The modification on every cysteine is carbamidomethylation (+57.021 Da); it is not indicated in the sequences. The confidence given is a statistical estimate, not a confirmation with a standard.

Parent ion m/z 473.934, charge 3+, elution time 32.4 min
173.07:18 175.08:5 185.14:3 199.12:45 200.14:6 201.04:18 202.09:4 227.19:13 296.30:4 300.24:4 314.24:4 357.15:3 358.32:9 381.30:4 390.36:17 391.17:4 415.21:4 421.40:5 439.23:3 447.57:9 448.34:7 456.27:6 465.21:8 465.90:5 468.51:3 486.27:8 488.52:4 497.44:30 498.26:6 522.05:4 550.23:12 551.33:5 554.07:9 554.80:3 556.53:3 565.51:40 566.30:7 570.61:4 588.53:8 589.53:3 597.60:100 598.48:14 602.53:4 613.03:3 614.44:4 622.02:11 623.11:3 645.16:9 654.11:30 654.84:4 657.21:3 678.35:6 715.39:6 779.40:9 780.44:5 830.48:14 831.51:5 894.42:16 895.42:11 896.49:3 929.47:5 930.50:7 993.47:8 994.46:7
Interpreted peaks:
ion	m/z
y1	175.08
a2	199.12
b2	227.19
b3	314.24
y6²⁺	390.36
y7²⁺	447.57
y8²⁺	497.44
y4	550.23
y4+i	551.33
y9²⁺	554.07
y10²⁺	597.60
y11²⁺	654.11
y5	678.35
y6	779.40
y6+i	780.44
y7	894.42
y7+i	895.42
y8	993.47
Interpretation: LLSLVDTKEVM[+15.9949]R
Conf.: near certain
Elemental formula: C61H110N16O20S
Explained intensity: 52%
Neutral mass: 1418.780 Da
Order taken from the database: E9-M11

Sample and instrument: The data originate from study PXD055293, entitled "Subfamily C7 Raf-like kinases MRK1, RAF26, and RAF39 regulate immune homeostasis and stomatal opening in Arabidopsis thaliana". Source organism: Arabidopsis thaliana. Experimental condition: extract: anti-GFP immunoprecipitation. Digestion enzyme: trypsin. The mass spectrometer was Orbitrap Fusion. The fragment scans are low resolution (about ±0.5 m/z).